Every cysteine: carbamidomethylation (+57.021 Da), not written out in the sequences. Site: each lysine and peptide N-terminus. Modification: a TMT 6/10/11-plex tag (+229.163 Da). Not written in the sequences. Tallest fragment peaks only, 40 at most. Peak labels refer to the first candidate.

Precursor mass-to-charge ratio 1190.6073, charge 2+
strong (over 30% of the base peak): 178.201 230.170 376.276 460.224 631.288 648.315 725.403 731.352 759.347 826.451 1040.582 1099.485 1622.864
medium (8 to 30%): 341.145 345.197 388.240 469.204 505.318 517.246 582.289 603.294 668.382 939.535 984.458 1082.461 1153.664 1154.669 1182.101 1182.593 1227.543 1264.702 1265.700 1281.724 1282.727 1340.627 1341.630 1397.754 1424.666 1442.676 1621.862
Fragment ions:
376.276	y1
505.318	y2
668.382	y3
725.403	y4
826.451	y5
939.535	y6
1040.582	y7
1153.664	y8
1281.724	y9
1621.862	y12
345.197	b1
460.224	b2
517.246	b3
631.288	b4
759.347	b5
984.458	b7
1099.485	b8
1227.543	b9
1340.627	b10
1264.702	y9-17
1082.461	b8-17
603.294	a4
731.352	a5
1182.101	p-17(2+)
341.145	internal PQD
469.204	internal QPQD
582.289	internal PQDQI
230.170	whole tag
1154.669	y8+i
1182.593	p-17(2+)+i
1265.700	y9-17+i
1341.630	b10+i
Assignment: DDGNQPQDQITITGYEK
Match confidence: 99%
Modifications: only the fixed ones; Formula: C96[13C]8H164N24[15N]2O37; Share of listed intensity explained: 84%; Bonds covered: 15 of 16; Organism: Mus musculus; Order not shown by the fragments: P6-Q7

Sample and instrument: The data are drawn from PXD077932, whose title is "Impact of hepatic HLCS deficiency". Origin (species): Mus musculus. The sample: run type: fraction series; material: liver; genotype: Hlcs floxed; time: 24 h fasted; tmt mix: eGFP-injected control and iCre-injected Hlcs liver knockout; fraction: 20. The peptides come from proteins digested with trypsin. MS instrument: Orbitrap Fusion Lumos | fragmentation: HCD.